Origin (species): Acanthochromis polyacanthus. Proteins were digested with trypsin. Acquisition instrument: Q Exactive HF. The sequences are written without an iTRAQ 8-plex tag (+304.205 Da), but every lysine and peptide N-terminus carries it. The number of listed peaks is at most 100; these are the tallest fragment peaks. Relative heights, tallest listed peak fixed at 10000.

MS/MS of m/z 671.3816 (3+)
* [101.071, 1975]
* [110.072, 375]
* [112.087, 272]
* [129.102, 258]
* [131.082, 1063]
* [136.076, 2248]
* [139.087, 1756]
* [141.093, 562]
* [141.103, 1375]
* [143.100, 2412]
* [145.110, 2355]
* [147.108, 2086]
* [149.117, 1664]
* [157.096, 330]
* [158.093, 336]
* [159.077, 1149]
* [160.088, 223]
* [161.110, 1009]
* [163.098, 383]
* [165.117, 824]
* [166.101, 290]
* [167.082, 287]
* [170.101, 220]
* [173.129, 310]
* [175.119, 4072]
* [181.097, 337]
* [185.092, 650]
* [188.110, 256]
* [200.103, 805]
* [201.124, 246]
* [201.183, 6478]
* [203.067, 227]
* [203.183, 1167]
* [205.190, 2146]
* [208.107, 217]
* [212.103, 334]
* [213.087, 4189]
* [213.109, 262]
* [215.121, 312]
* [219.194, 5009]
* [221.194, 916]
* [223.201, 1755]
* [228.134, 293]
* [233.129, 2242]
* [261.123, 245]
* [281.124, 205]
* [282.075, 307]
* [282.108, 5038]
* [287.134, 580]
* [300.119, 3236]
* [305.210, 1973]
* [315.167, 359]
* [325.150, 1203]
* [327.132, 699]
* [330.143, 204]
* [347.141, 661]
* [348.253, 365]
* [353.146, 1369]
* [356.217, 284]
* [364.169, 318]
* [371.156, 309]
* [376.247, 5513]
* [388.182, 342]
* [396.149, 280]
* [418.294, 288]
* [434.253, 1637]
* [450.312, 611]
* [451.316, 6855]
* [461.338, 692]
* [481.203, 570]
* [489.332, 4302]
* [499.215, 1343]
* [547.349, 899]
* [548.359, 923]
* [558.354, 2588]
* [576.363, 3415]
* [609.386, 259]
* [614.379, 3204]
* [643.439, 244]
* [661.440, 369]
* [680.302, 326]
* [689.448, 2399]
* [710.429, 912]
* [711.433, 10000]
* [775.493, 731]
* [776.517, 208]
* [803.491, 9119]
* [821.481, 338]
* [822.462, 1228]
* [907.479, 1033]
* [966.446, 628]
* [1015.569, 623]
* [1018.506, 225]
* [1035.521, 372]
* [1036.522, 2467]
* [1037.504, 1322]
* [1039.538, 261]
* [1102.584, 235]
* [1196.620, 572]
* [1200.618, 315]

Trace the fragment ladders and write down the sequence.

The precursor ion (m/z 671.3816, charge 3+) has a neutral mass of 2011.123 Da.

The y-ion series, read from the C-terminus, with a start of 19.018 (water plus a proton):
y1 451.316: +432.298 = K(+304.21)
y2 614.379: +163.063 = Y
y3 711.433: +97.054 = P
Subtracting the last y ion from MH+: 1300.70 = an open gap

b ladder as read from the N-terminus, with a proton (1.007) as the base:
b1 376.247: +375.240 = A with the terminal +304.21
b2 489.332: +113.085 = L/I
b3 576.363: +87.031 = S
b4 689.448: +113.085 = L/I
b5 803.491: +114.043 = N
b7 1015.569: +212.078 = a mass that would fit D + P

From b 1015.569, y 711.433 and the neutral mass: 286.14 = an open gap

So far the sequence reads ALSLN<212.078><286.14>PYK, with masses in place of the unread parts. L = Leu or Ile.

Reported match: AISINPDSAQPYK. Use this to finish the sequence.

212.078 = PD (calculated 212.080)
286.14 = SAQ (calculated 286.128)
Peptide mass: 2011.120 Da (calculated).

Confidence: 0.99
Fragment matches: 451.316 = y1, 614.379 = y2, 711.433 = y3, 356.217 = y3(2+), 376.247 = b1, 489.332 = b2, 576.363 = b3, 689.448 = b4, 803.491 = b5, 1015.569 = b7, 821.481 = y4-H2O, 822.462 = y4-NH3, 558.354 = b3-H2O, 348.253 = a1, 461.338 = a2, 775.493 = a5, 282.108 = internal-PDS-H2O, 287.134 = internal-SAQ, 300.119 = internal-PDS, 315.167 = internal-SIN, 371.156 = internal-PDSA, 499.215 = internal-PDSAQ, 101.071 = Q immonium, 136.076 = Y immonium, 305.210 = whole tag